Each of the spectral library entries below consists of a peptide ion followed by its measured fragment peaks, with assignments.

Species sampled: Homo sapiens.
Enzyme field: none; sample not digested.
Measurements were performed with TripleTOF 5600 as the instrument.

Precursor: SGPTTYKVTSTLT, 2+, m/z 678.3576
120.066 , 332 <y1>; 129.103 , 519; 181.100 , 430; 185.130 , 272; 187.150 , 280; 215.138 , 458 <y2-H2O>; 264.137 , 388; 292.164 , 258
309.163 , 299; 325.154 , 277 <b4-H2O>; 335.137 , 275; 341.224 , 269; 390.175 , 344; 408.184 , 437; 408.193 , 440; 426.206 , 417 <b5-H2O>
544.283 , 465; 571.242 , 359; 589.272 , 420 <b6-H2O>; 672.379 , 263; 680.357 , 339; 735.352 , 396; 735.372 , 492 <b7>; 816.424 , 271 <b8-H2O>
834.414 , 261; 834.421 , 313; 834.430 , 658 <b8>; 834.442 , 522; 834.462 , 320; 848.440 , 269; 912.506 , 289 <y8>; 917.465 , 289 <b9-H2O>
935.488 , 286 <b9>; 1004.519 , 346 <b10-H2O>; 1013.559 , 360 <y9>; 1022.513 , 362 <b10>; 1087.542 , 992; 1087.556 , 657; 1105.525 , 308; 1105.543 , 611
1105.553 , 409 <b11-H2O>; 1105.572 , 616; 1105.577 , 257; 1105.582 , 661; 1105.591 , 257; 1105.596 , 308; 1123.542 , 259; 1123.561 , 670 <b11>
1123.566 , 259; 1123.580 , 619; 1123.590 , 259; 1123.610 , 416; 1141.506 , 385; 1218.653 , 371 <b12-H2O>; 1236.680 , 321; 1319.669 , 329
1337.662 , 277; 1337.675 , 440; 1337.706 , 999; 1337.720 , 717; 1355.627 , 448; 1355.677 , 442; 1355.691 , 611; 1355.735 , 944
Confidence: secure

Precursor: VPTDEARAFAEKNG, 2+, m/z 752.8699
129.104 , 154; 197.129 , 85 <b2>; 240.137 , 50; 301.158 , 58; 314.143 , 48; 371.149 , 52; 407.217 , 58; 703.334 , 81 <y13++>
703.359 , 67; 744.367 , 58 <parent-NH3++>; 769.353 , 55; 860.444 , 48; 862.383 , 70; 885.356 , 47; 903.474 , 89; 959.455 , 74
959.478 , 60; 963.504 , 84 <y9>; 987.495 , 49 <b9>; 1030.548 , 50; 1058.532 , 69 <b10>; 1058.582 , 49; 1060.534 , 62; 1060.589 , 47
1088.501 , 128; 1088.529 , 50; 1092.558 , 89 <y10>; 1092.580 , 62; 1105.502 , 59; 1119.559 , 64; 1159.590 , 51; 1159.600 , 76
1187.533 , 64; 1187.548 , 64; 1187.560 , 118 <b11>; 1187.585 , 102; 1187.606 , 51; 1204.586 , 64; 1207.558 , 74 <y11>; 1207.587 , 54
1215.596 , 50; 1216.581 , 93; 1216.610 , 77; 1308.581 , 66; 1308.623 , 174 <y12>; 1308.649 , 107; 1308.680 , 66; 1312.614 , 120
1314.649 , 54; 1315.648 , 71 <b12>; 1315.689 , 146; 1388.623 , 82 <y13-NH3>; 1405.653 , 244 <y13>; 1486.703 , 97; 1504.674 , 97; 1504.719 , 761
1504.746 , 999 <parent>; 1504.770 , 321; 1504.789 , 436; 1903.884 , 74; 2059.009 , 64; 2082.505 , 47; 2431.110 , 64; 2809.379 , 72
Confidence: secure